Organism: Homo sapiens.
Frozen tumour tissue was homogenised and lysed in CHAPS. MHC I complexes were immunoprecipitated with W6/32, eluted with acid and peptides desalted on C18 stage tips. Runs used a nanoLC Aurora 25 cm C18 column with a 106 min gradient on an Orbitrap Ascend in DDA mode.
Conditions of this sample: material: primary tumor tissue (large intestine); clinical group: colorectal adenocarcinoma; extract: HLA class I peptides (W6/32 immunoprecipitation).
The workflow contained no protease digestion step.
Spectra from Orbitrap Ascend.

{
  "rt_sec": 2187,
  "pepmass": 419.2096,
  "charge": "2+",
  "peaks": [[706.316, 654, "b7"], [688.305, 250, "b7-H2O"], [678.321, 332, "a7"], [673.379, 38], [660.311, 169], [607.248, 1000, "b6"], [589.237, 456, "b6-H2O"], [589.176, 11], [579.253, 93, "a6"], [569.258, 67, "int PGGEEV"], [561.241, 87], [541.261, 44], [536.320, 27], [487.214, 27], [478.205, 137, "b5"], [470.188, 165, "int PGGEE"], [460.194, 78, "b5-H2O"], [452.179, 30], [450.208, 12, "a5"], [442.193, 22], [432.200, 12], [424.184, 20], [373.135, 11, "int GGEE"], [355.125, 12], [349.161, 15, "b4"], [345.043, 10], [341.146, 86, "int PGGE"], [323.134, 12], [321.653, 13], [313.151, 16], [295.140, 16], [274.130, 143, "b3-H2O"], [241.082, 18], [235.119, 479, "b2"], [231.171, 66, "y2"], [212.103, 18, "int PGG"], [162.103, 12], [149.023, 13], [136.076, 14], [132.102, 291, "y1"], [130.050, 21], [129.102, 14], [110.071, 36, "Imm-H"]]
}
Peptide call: HPGGEEVL
Probability correct: 0.98
PTMs: none | Calculated mass: 836.4028 Da | Intensity explained: 87% | Backbone bonds with an ion: 5 of 7 | Stretches of unproven order: H1-P2